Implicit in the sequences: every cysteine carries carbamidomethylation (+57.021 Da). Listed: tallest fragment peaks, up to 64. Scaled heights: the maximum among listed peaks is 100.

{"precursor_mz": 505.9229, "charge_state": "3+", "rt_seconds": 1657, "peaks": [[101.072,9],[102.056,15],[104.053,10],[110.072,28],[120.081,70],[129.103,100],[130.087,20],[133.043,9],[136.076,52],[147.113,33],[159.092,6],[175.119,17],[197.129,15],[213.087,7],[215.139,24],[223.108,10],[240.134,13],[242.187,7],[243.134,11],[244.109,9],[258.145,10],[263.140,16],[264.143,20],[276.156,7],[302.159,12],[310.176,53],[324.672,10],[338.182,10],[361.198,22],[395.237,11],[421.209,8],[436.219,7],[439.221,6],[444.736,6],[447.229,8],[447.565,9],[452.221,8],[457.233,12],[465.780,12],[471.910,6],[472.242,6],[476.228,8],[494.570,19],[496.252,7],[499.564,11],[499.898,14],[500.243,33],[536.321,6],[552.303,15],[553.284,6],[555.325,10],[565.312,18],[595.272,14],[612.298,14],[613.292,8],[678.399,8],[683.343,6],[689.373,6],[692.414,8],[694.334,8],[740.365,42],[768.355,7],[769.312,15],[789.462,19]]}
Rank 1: KEKDFQGMLEYK
Posterior probability: 99%
PTMs: none
Calculated mass: 1514.7439 Da
Precursor mass error: +1.9 ppm
Explained intensity: 50%
Protein: Unconventional myosin-Va (MYO5A, Q9Y4I1)
Residues: 1469-1480
Neutral mass: 1514.747 Da
Peak identities: 129.103 [y1-18], 120.081 [immonium F], 310.176 [y2], 136.076 [immonium Y], 740.365 [y6], 147.113 [y1], 500.243 [p-17^3], 130.087 [y1-17], 552.303 [y4], 102.056 [immonium E], 240.134 [b2-18], 324.672 [b5^2], 258.145 [b2], 104.053 [immonium M], 101.072 [immonium Q], 694.334 [y11^2], 421.209 [y3-18], 683.343 [y5], 439.221 [y3]

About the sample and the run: Sample from Homo sapiens. Sample details: strain: HUVEC; material: endothelial cell lysate immunoprecipitate; treatment: untreated; time: 0 min; method: nanoLC-MS/MS Q Exactive, label-free DDA. Peptides were produced with trypsin as the protease. Acquired with HCD fragmentation.